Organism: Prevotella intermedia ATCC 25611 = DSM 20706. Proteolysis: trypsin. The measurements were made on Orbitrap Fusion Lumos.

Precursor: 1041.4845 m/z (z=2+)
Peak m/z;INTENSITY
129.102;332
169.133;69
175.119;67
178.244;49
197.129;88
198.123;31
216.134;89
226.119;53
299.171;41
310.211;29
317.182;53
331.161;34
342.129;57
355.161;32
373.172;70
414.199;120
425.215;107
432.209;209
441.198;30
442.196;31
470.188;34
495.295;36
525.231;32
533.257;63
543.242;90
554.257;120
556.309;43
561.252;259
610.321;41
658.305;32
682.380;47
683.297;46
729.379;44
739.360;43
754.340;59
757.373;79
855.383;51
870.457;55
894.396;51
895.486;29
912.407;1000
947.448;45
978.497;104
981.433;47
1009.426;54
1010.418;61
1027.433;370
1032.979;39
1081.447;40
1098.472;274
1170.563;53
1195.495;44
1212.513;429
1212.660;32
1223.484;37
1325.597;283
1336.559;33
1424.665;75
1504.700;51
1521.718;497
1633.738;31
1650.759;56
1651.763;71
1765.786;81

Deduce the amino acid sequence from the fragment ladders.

Precursor: m/z 1041.4845; charge: 2+; neutral mass: 2080.954 Da.

y series, reading in from the C-terminus, initial value water plus a proton (19.018):
y1 175.119: +156.101 = R
y3 425.215: +250.096 = perhaps S + Y (order unknown)
y4 554.257: +129.042 = E
y5 683.297: +129.040 = E
y6 754.340: +71.043 = A
y7 855.383: +101.043 = T
y8 912.407: +57.024 = G
y9 1027.433: +115.026 = possibly D
y10 1098.472: +71.039 = A
y11 1212.513: +114.041 = N
y12 1325.597: +113.084 = L/I
y13 1424.665: +99.068 = V
y14 1521.718: +97.053 = P
y15 1650.759: +129.041 = E
y16 1765.786: +115.027 = D
Delta mass, final y ion to intact peptide (MH+): 316.18 = an unassigned stretch

b series, reading in from the N-terminus, initial value a proton (1.007):
b 317.182: +316.175 = an unassigned stretch
b 432.209: +115.027 = D
b 561.252: +129.043 = E
b 658.305: +97.053 = P
b 757.373: +99.068 = V
b 870.457: +113.084 = L/I
b 1170.563: +300.106 = perhaps H + Y, or N + W (order unknown)

Putting the steps together: [316.175]DEPVLNA[115.026]GTAEE[250.096]R. This is not a full sequence. Leu and Ile weigh the same, so both are written L.

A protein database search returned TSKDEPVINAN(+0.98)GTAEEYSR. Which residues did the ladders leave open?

316.175 = TSK (calculated 316.175)
115.026 = N(+0.98) (calculated 115.027)
250.096 = YS (calculated 250.095)
Total: 2080.955 Da calculated, 2080.954 Da from the precursor.

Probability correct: 99%
Peak assignments: {"175.119": "y1", "425.215": "y3", "554.257": "y4", "683.297": "y5", "754.340": "y6", "855.383": "y7", "912.407": "y8", "1027.433": "y9", "1098.472": "y10", "1212.513": "y11", "1325.597": "y12", "1424.665": "y13", "1521.718": "y14", "1650.759": "y15", "1765.786": "y16", "947.448": "y17 2+", "317.182": "b3", "432.209": "b4", "561.252": "b5", "658.305": "b6", "757.373": "b7", "870.457": "b8", "1170.563": "b11", "894.396": "y8-H2O", "1009.426": "y9-H2O", "1081.447": "y10-NH3", "1195.495": "y11-NH3", "1504.700": "y14-NH3", "1633.738": "y15-NH3", "299.171": "b3-H2O", "414.199": "b4-H2O", "543.242": "b5-H2O", "739.360": "b7-H2O", "533.257": "a5", "729.379": "a7", "1032.979": "prec-NH3 2+", "169.133": "internal PV-CO", "197.129": "internal PV", "198.123": "internal SK-H2O", "216.134": "internal SK", "310.211": "internal PVI", "331.161": "internal SKD", "342.129": "internal DEP", "355.161": "internal KDE-H2O", "373.172": "internal KDE", "441.198": "internal DEPV", "495.295": "internal PVINA", "610.321": "internal PVINAN(+0.98)", "1651.763": "y15 13C"}